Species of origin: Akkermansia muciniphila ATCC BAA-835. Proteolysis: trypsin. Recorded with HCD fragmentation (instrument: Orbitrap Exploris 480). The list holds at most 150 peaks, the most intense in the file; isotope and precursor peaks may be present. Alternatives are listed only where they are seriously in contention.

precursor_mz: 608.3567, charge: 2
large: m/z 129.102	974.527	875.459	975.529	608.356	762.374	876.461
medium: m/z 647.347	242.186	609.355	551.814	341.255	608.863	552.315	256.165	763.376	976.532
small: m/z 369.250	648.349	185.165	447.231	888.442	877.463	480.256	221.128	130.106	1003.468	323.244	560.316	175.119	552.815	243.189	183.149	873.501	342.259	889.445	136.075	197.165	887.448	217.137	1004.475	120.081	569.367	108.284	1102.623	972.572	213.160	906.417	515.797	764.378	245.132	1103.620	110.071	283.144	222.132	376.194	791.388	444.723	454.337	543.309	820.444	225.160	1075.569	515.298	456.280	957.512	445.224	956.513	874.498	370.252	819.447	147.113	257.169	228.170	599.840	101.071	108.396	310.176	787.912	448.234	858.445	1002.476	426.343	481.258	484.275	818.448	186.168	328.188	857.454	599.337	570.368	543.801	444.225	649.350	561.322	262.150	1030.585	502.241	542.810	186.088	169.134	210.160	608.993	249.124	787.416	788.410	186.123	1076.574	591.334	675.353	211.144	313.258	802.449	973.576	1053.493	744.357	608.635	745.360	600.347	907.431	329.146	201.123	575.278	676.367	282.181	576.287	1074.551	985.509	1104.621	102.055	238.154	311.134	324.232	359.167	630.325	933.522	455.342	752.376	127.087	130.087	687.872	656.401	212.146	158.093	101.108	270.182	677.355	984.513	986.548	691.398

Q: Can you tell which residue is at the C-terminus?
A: Arginine (R)

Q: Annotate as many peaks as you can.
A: 175.119 y_1, 262.150 y_2, 376.194 y_3, 447.231 y_4, 560.316 y_5, 647.347 y_6, 762.374 y_7, 875.459 y_8, 974.527 y_9, 1102.623 y_10, 551.814 y_10++, 242.186 b_2, 341.255 b_3, 454.337 b_4, 569.367 b_5, 656.401 b_6, 158.093 y_1-NH3, 359.167 y_3-NH3, 630.325 y_6-NH3, 744.357 y_7-H2O, 857.454 y_8-H2O, 956.513 y_9-H2O, 542.810 y_10-H2O++, 225.160 b_2-NH3, 323.244 b_3-H2O, 324.232 b_3-NH3, 313.258 a_3, 426.343 a_4, 599.840 parent-NH3++, 608.356 parent++, 185.165 internal VL-CO, 186.088 internal AN, 201.123 internal SL, 213.160 internal VL, 228.170 internal KV, 328.188 internal VLD, 456.280 internal KVLD, 101.108 imm. K, 186.168 internal VL-CO 13C, 243.189 b_2 13C, 342.259 b_3 13C, 448.234 y_4 13C, 455.342 b_4 13C, 552.315 y_10++ 13C, 552.815 y_10++ 13C2, 561.322 y_5 13C, 570.368 b_5 13C, 600.347 parent-NH3++ 13C, 608.863 parent++ 13C, 648.349 y_6 13C, 649.350 y_6 13C2, 763.376 y_7 13C, 764.378 y_7 13C2, 876.461 y_8 13C, 877.463 y_8 13C2, 957.512 y_9-H2O 13C, 975.529 y_9 13C, 976.532 y_9 13C2, 1103.620 y_10 13C, 1104.621 y_10 13C2

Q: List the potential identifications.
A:
1. IKVLDSLANSR | 99%

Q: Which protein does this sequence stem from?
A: Peptidase C39-like domain-containing protein (Amuc_0690, B2UPZ2), residues 279 to 289.

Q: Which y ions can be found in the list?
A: y1, y2, y3, y4, y5, y6, y7, y8, y9 and y10.